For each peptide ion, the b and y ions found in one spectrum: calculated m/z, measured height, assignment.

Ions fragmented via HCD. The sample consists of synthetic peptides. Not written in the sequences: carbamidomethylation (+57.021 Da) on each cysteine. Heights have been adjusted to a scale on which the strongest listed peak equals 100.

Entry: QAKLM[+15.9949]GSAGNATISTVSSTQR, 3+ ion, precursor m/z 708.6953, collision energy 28
• 175.119 — 3 = y1,
• 200.103 — 3 = b2,
• 303.178 — 2 = y2,
• 404.225 — 6 = y3,
• 441.282 — 2 = b4,
• 487.740 — 9 = b10^2,
• 489.764 — 1 = y9^2,
• 491.257 — 15 = y4,
• 523.258 — 18 = b11^2,
• 573.782 — 17 = b12^2,
• 578.289 — 51 = y5,
• 588.317 — 3 = b5,
• 630.324 — 5 = b13^2,
• 645.339 — 1 = b6,
• 673.840 — 4 = b14^2,
• 677.358 — 30 = y6,
• 778.405 — 30 = y7,
• 803.408 — 2 = b8,
• 860.429 — 2 = b9,
• 865.437 — 100 = y8,
• 974.472 — 3 = b10,
• 978.521 — 31 = y9,
• 1045.510 — 4 = b11,
• 1079.569 — 19 = y10,
• 1146.557 — 6 = b12,
• 1150.606 — 3 = y11,
• 1259.641 — 1 = b13

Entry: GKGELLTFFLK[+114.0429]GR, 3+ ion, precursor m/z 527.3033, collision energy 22
• 175.119 — 7 = y1,
• 186.124 — 14 = b2,
• 232.140 — 59 = y2,
• 237.643 — 8 = y3^2,
• 243.140 — 3 = b5^2,
• 294.185 — 20 = y4^2,
• 350.205 — 10 = b7^2,
• 367.719 — 64 = y5^2,
• 423.740 — 10 = b8^2,
• 441.253 — 36 = y6^2,
• 474.278 — 100 = y3,
• 485.272 — 14 = b5,
• 491.777 — 14 = y7^2,
• 497.274 — 21 = b9^2,
• 553.816 — 12 = b10^2,
• 587.362 — 98 = y4,
• 598.356 — 28 = b6,
• 604.861 — 4 = y9^2,
• 669.382 — 9 = y10^2,
• 674.885 — 38 = b11^2,
• 697.893 — 32 = y11^2,
• 699.404 — 44 = b7,
• 734.431 — 83 = y5,
• 846.472 — 61 = b8,
• 881.499 — 30 = y6,
• 982.547 — 11 = y7,
• 993.540 — 34 = b9,
• 1106.625 — 5 = b10

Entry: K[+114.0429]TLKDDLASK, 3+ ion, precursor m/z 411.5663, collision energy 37
• 147.113 — 71 = y1,
• 234.145 — 100 = y2,
• 305.182 — 72 = y3,
• 388.711 — 25 = y7^2,
• 418.266 — 34 = y4,
• 445.253 — 8 = y8^2,
• 495.777 — 14 = y9^2,
• 533.293 — 23 = y5,
• 648.320 — 80 = y6,
• 776.415 — 62 = y7,
• 889.499 — 20 = y8,
• 990.547 — 15 = y9

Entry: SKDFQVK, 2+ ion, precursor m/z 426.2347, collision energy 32
• 147.113 — 26 = y1,
• 216.134 — 16 = b2,
• 246.181 — 27 = y2,
• 331.161 — 8 = b3,
• 374.240 — 4 = y3,
• 382.719 — 14 = y6^2,
• 478.230 — 3 = b4,
• 521.308 — 27 = y4,
• 606.288 — 4 = b5,
• 636.335 — 100 = y5,
• 705.357 — 3 = b6,
• 764.430 — 3 = y6

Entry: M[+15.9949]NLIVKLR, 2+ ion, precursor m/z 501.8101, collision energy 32
• 175.119 — 19 = y1,
• 258.187 — 1 = y4^2,
• 262.086 — 47 = b2,
• 288.203 — 15 = y2,
• 314.729 — 4 = y5^2,
• 371.271 — 7 = y6^2,
• 375.170 — 57 = b3,
• 416.298 — 28 = y3,
• 428.292 — 4 = y7^2,
• 488.254 — 7 = b4,
• 515.366 — 79 = y4,
• 587.322 — 2 = b5,
• 628.450 — 100 = y5,
• 741.535 — 44 = y6,
• 828.501 — 2 = b7,
• 855.577 — 17 = y7

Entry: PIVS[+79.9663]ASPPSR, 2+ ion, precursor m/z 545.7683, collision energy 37
• 175.119 — 44 = y1,
• 211.144 — 100 = b2,
• 262.151 — 3 = y2,
• 310.213 — 11 = b3,
• 359.204 — 11 = y3,
• 456.257 — 85 = y4,
• 543.289 — 54 = y5,
• 614.326 — 43 = y6,
• 781.324 — 11 = y7